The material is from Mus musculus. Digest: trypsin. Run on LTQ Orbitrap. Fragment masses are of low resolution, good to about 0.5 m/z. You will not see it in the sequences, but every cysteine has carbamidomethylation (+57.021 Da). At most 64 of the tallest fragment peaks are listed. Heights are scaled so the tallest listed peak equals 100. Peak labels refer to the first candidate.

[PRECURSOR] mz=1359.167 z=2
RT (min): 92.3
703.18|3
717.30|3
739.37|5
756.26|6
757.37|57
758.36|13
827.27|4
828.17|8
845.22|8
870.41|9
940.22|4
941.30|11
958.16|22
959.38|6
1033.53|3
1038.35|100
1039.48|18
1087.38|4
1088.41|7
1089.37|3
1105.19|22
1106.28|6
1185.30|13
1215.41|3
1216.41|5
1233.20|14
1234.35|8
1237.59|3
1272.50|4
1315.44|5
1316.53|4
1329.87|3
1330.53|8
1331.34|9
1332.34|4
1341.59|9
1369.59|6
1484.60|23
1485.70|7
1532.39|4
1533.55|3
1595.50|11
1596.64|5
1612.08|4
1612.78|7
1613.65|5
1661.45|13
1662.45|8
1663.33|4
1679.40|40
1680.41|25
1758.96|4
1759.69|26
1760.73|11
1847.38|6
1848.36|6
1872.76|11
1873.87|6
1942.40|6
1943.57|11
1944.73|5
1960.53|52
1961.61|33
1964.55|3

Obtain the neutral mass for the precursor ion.
Using (m/z − 1.00728) × 2, the mass is 2716.319 Da.

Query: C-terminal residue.
Lysine (K)

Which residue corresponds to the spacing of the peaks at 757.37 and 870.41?
The spacing comes out at 113.04. That corresponds to leucine or isoleucine (L/I), residue mass 113.08.

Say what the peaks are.
y7+ (757.37), y8+ +L (870.41), y9+ +A (941.30), y10+ +P (1038.35), y11+ +F (1185.30), y12+ +S (1272.50), y13+ +P (1369.59), y14+ +D (1484.60), y15+ +Q (1612.78), y16+ +F (1759.69), y17+ +L (1872.76), y23++ (1237.59), b8+ (845.22), b9+ +L (958.16), b10+ +F (1105.19), b11+ +Q (1233.20), b14+ +DPS (1532.39), b15+ +F (1679.40), b18+ +PAL (1960.53), y15-NH3+ (1595.50), b7-H2O+ (756.26), b8-H2O+ (827.27), b8-NH3+ (828.17), b9-H2O+ (940.22), b10-H2O+ (1087.38), b10-NH3+ (1088.41), b11-H2O+ (1215.41), b11-NH3+ (1216.41), b12-H2O+ (1330.53), b12-NH3+ (1331.34), b15-H2O+ (1661.45), b18-NH3+ or y18+ (1943.57), y7+ M+1 (758.36), y10+ M+1 (1039.48), b10-NH3+ M+1 (1089.37), b10+ M+1 (1106.28), b11+ M+1 (1234.35), b12-NH3+ M+1 (1332.34), y14+ M+1 (1485.70), b14+ M+1 (1533.55), y15-NH3+ M+1 (1596.64), y15+ M+1 (1613.65), b15+ M+1 (1680.41), y16+ M+1 (1760.73), y17+ M+1 (1873.87), b18+ M+1 (1961.61)

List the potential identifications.
NECLEAGALFQDPSFPALPSSLGYK(+6.02) - almost certain, 99%